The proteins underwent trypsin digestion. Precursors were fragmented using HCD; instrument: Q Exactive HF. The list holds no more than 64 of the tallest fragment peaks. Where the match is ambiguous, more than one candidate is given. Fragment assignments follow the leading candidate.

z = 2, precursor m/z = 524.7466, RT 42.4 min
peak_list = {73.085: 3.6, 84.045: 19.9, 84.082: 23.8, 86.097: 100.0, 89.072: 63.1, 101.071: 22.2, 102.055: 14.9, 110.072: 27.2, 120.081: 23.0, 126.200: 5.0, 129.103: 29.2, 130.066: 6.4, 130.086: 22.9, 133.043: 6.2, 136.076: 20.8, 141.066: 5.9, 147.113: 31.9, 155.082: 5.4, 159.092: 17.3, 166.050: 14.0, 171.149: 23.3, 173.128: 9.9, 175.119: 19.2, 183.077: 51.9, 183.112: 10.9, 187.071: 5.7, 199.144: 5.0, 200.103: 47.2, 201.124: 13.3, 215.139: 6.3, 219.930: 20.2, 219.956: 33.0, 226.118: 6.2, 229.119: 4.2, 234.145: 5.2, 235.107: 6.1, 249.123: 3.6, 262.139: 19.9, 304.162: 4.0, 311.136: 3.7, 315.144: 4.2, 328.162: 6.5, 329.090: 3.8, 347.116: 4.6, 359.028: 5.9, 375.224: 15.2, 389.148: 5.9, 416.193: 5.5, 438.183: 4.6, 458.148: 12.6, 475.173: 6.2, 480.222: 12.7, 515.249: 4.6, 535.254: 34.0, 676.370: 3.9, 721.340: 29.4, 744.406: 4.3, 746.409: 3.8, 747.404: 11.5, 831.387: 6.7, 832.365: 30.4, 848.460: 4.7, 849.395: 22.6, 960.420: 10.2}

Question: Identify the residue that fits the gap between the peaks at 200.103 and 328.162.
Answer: The step is 128.059; glutamine (Q) has residue mass 128.059 and matches it.

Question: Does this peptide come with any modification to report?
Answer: Yep: carbamidomethylation on C5.

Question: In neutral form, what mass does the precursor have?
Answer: Using (m/z − 1.00728) × 2, the mass is 1047.479 Da.

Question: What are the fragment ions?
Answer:
imm. Q-NH3 84.045
imm. K-NH3 84.082
imm. L/I 86.097
imm. Q 101.071
y1-H2O 129.103
y1-NH3 130.086
imm. C(cam) 133.043
y1 147.113
imm. W 159.092
b2-NH3 183.077
b2 200.103
LD-CO internal 201.124
LD internal 229.119
y2 262.139
b3-NH3 311.136
QW internal 315.144
b3 328.162
WC[Carbamidomethyl] internal 347.116
y3 375.224
C[Carbamidomethyl]LD internal 389.148
y6-H2O++ 416.193
QWC[Carbamidomethyl] internal 475.173
y7-H2O++ 480.222
y4 535.254
y5 721.340
y6-H2O 831.387
y6-NH3 832.365
y6 849.395
y7-NH3 960.420

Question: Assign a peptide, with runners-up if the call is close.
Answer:
#1 AQQWC[Carbamidomethyl]LDK [99%]

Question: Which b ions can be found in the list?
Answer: b2 and b3.

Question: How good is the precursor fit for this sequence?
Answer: That is an error of -2.0 ppm, since the calculated m/z is 524.7477.